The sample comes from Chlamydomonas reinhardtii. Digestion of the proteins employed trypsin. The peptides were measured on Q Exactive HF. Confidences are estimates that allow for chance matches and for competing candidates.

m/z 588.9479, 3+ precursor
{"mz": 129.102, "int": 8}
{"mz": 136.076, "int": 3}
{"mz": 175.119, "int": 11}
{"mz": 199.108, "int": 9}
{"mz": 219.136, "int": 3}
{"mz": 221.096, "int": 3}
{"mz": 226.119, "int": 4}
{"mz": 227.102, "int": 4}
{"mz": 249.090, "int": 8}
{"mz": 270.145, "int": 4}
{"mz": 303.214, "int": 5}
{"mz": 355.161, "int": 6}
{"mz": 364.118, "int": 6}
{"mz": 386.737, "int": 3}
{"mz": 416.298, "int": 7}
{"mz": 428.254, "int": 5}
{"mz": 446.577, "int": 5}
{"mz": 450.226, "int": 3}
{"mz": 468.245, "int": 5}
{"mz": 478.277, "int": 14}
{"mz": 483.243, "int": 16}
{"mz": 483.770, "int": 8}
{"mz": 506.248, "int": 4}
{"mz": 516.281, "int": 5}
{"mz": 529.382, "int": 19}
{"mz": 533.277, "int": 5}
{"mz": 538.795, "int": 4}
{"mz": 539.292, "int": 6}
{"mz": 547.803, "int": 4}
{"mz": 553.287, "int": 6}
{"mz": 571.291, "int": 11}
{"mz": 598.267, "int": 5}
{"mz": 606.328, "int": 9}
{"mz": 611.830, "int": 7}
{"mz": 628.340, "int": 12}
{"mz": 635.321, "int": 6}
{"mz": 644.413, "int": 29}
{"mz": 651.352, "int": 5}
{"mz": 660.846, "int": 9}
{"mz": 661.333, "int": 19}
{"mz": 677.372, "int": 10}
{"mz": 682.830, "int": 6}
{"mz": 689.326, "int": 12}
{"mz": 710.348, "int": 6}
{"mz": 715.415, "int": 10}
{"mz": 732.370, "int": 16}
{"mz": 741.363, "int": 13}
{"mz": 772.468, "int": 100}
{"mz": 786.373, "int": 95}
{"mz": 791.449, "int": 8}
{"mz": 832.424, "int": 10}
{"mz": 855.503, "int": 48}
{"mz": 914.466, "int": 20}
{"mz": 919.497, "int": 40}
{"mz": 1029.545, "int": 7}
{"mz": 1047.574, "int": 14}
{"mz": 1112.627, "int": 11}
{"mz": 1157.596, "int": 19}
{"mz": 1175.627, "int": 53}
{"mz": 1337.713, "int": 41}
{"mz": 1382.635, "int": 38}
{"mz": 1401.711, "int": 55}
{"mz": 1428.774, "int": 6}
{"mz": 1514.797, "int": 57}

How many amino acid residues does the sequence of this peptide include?
15 amino acid residues.

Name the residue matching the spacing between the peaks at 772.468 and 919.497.
They sit 147.029 apart, and that matches methionine (M) with oxidation (residue mass 147.035).

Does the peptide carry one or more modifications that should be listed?
Yes, the peptide has oxidation on M1 and oxidation on M8.

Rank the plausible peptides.
  M[Oxidation]TDPEQQM[Oxidation]GADIIKR	99%

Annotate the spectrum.
175.119 [y(1)], 221.096 [a(2)], 249.090 [b(2)], 303.214 [y(2)], 355.161 [int. PEQ], 364.118 [b(3)], 386.737 [y(7)^2+], 416.298 [y(3)], 529.382 [y(4)], 644.413 [y(5)], 772.468 [y(7)], 855.503 [y(8)-CH4SO], 919.497 [y(8)], 1029.545 [y(9)-H2O], 1175.627 [y(10)], 1337.713 [y(12)-CH4SO], 1401.711 [y(12)]

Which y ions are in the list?
y1, y2, y3, y4, y5, y7, y8, y10 and y12.

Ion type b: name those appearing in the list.
b2 and b3.

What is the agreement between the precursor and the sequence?
Theory gives m/z 588.9467; the error is then +2.1 ppm.